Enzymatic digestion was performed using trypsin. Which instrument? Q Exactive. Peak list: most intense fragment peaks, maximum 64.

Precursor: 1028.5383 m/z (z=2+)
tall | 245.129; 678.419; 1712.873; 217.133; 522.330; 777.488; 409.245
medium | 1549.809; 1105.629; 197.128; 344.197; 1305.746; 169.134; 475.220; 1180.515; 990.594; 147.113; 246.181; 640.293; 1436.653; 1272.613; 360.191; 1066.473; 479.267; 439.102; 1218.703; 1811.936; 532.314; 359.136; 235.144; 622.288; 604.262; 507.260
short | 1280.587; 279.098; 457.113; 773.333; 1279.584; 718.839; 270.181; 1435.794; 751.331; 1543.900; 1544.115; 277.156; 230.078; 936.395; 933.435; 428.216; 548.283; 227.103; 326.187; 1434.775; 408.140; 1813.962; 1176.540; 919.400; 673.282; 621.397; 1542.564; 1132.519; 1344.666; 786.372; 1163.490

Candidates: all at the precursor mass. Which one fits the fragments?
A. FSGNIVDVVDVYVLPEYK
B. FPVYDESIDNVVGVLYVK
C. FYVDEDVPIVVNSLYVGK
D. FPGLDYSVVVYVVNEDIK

The answer is B, FPVYDESIDNVVGVLYVK.

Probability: 0.98
Ion assignments: y1 147.11 | y2 246.18 | y3 409.25 | y4 522.33 | y5 621.40 | y6 678.42 | y7 777.49 | y9 990.59 | y10 1105.63 | y11 1218.70 | y12 1305.75 | y13 1434.78 | y14 1549.81 | y15 1712.87 | y16 1811.94 | b2 245.13 | b3 344.20 | b4 507.26 | b5 622.29 | b6 751.33 | b9 1066.47 | b10 1180.52 | b11 1279.58 | b3-18 326.19 | b8-18 933.44 | b10-17 1163.49 | a2 217.13 | a4 479.27 | internal PV-28 169.13 | internal PV 197.13 | internal DN 230.08 | internal GVL 270.18 | internal LY 277.16 | internal YD 279.10 | internal PVY 360.19 | internal YDE 408.14 | internal DNVV 428.22 | internal PVYD 475.22 | internal PVYDE 604.26 | b11 13C 1280.59